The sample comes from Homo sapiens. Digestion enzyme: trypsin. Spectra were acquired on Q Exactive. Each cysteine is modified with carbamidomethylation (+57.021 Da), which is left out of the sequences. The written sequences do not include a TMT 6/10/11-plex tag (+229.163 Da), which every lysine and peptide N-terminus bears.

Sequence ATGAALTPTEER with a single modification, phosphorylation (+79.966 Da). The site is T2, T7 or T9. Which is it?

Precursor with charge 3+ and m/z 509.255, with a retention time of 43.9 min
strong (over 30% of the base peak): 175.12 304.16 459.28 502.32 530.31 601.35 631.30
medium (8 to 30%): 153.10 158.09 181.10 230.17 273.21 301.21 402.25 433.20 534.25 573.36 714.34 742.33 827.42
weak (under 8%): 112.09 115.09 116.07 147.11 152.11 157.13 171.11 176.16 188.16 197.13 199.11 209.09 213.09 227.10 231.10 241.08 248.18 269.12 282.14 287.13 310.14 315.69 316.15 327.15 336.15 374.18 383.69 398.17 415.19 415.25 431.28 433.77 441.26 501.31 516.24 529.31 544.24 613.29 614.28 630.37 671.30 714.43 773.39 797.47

y5^2+ at 316.15 and y5 at 631.30 can be explained by T7 but not by T9. For b3 at 459.28, b4 at 530.31 and b5 at 601.35, T7 gives a match and placement on T2 gives none. The modification is on T7: ATGAALT(ph)PTEER.

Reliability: 0.99
Peak identities:
112.09: Imm-R-NH3
158.09: y1-NH3
171.11: int PT-CO
175.12: y1
181.10: int PT-H2O
199.11: int PT
213.09: int TE-H2O
230.17: cleaved tag
231.10: int TE
273.21: a1
287.13: y2-NH3
301.21: b1
304.16: y2
316.15: y5^2+
402.25: b2
415.19: y3-H2O
431.28: a3
433.20: y3
441.26: b3-H2O
459.28: b3
502.32: a4
516.24: y4-H2O
530.31: b4
534.25: y4
573.36: a5
601.35: b5
613.29: y5-H2O
614.28: y5-NH3
631.30: y5
714.34: y6-H3PO4
714.43: b6
797.47: b7-H3PO4
827.42: y7-H3PO4